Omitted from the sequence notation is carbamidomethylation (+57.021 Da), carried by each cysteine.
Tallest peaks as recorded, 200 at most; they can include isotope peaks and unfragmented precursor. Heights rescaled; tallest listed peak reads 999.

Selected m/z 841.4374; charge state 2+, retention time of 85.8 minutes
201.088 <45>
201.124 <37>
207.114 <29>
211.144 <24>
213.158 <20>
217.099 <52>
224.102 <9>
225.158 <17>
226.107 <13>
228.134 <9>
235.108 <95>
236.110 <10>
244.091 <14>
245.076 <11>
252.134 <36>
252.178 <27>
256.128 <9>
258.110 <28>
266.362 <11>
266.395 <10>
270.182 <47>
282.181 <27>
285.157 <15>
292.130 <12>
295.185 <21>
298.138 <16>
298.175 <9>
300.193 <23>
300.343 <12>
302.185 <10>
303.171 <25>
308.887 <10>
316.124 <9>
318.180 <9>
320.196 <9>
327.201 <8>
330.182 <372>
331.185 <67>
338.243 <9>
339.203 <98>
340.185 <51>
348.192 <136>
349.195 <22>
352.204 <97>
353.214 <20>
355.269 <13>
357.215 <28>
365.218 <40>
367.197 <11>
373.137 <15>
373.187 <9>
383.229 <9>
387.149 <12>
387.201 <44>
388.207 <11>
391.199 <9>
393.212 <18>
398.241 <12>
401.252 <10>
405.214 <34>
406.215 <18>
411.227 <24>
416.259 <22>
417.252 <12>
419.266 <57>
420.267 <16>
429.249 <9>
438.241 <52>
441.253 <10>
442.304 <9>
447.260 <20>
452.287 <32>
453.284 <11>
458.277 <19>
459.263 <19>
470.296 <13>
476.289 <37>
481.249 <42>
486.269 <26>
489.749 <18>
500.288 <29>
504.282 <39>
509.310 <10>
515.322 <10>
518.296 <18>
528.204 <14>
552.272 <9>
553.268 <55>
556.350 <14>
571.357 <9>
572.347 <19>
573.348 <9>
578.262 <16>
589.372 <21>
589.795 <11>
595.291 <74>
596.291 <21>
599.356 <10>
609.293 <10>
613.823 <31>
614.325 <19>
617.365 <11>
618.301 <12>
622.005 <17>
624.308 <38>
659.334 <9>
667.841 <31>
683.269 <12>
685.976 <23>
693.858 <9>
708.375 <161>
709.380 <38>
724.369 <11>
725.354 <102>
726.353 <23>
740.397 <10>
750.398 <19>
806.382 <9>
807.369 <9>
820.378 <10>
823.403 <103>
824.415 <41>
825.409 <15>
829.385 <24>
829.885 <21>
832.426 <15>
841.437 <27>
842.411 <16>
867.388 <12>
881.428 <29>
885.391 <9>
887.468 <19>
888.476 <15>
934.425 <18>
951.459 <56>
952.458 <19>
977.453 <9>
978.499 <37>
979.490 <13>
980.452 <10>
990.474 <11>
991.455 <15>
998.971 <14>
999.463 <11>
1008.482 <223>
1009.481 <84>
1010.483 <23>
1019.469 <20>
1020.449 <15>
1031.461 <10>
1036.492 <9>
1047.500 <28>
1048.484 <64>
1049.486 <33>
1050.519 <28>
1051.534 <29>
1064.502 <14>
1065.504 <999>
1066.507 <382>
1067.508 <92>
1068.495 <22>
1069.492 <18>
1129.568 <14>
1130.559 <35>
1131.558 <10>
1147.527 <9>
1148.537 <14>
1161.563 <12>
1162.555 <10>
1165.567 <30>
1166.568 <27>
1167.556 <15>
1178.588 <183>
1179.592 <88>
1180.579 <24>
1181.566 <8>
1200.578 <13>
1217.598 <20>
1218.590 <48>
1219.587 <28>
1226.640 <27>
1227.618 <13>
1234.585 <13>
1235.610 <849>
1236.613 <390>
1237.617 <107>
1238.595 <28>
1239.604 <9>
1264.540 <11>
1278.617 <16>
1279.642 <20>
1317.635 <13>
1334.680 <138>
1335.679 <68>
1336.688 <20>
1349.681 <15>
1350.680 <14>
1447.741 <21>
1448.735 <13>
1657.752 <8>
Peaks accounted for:
| m/z | ion |
|---|---|
| 295.185 | y2 |
| 352.204 | y3 |
| 481.249 | y4 |
| 595.291 | y5 |
| 708.375 | y6 |
| 823.403 | y7 |
| 951.459 | y8 |
| 1008.482 | y9 |
| 1065.504 | y10 |
| 1178.588 | y11 |
| 589.795 | y11 2+ |
| 1235.610 | y12 |
| 1334.680 | y13 |
| 667.841 | y13 2+ |
| 235.108 | b2 |
| 348.192 | b3 |
| 447.260 | b4 |
| 504.282 | b5 |
| 617.365 | b6 |
| 578.262 | y5-NH3 |
| 806.382 | y7-NH3 |
| 990.474 | y9-H2O |
| 991.455 | y9-NH3 |
| 1047.500 | y10-H2O |
| 1048.484 | y10-NH3 |
| 1161.563 | y11-NH3 |
| 1217.598 | y12-H2O |
| 1218.590 | y12-NH3 |
| 659.334 | y13-NH3 2+ |
| 217.099 | b2-H2O |
| 330.182 | b3-H2O |
| 429.249 | b4-H2O |
| 486.269 | b5-H2O |
| 599.356 | b6-H2O |
| 207.114 | a2 |
| 320.196 | a3 |
| 419.266 | a4 |
| 476.289 | a5 |
| 589.372 | a6 |
| 832.426 | precursor-H2O 2+ |
| 841.437 | precursor 2+ |
| 201.124 | internal SL |
| 213.158 | internal LV |
| 228.134 | internal LN |
| 244.091 | internal QD |
| 270.182 | internal LVG |
| 282.181 | internal SLV-H2O |
| 285.157 | internal GIGG |
| 300.193 | internal SLV |
| 327.201 | internal VGIG |
| 357.215 | internal SLVG |
| 236.110 | b2 13C |
| 331.185 | b3-H2O 13C |
| 349.195 | b3 13C |
| 420.267 | a4 13C |
| 596.291 | y5 13C |
| 709.380 | y6 13C |
| 952.458 | y8 13C |
| 1009.481 | y9 13C |
| 1010.483 | y9 13C2 |
| 1049.486 | y10-NH3 13C |
| 1066.507 | y10 13C |
| 1067.508 | y10 13C2 |
| 1179.592 | y11 13C |
| 1219.587 | y12-NH3 13C |
| 1236.613 | y12 13C |
| 1237.617 | y12 13C2 |
| 1335.679 | y13 13C |
| 1336.688 | y13 13C2 |
Interpretation: FSLVGIGGQDLNEGNR(+6.02) (high)
Molecular formula: C65[13C]6H114N22O25
Calculated mass: 1680.8527 Da
Precursor mass error: +4.5 ppm
Cleavages seen: 13 of 15
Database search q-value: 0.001
Protein match: Plastin-2 (LCP1, P13796)
Location: 473-488
Organism: Homo sapiens
Neutral mass: 1680.860 Da

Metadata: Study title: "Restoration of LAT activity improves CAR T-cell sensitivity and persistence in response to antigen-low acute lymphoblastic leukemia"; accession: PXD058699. Material from Homo sapiens was analysed. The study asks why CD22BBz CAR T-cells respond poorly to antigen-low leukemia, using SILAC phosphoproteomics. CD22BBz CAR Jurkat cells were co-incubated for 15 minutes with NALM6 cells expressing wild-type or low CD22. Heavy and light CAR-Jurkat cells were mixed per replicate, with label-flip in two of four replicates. Conditions of this sample: strain: Jurkat (CD22BBz CAR clone) co-incubated with NALM6; material: cells; time: 15 min co-incubation; extract: phosphopeptides (TiO2 and Fe-NTA enrichment); fraction: high pH fraction 6. The digestion used trypsin. Spectra were acquired by HCD fragmentation; the instrument was Q Exactive HF-X.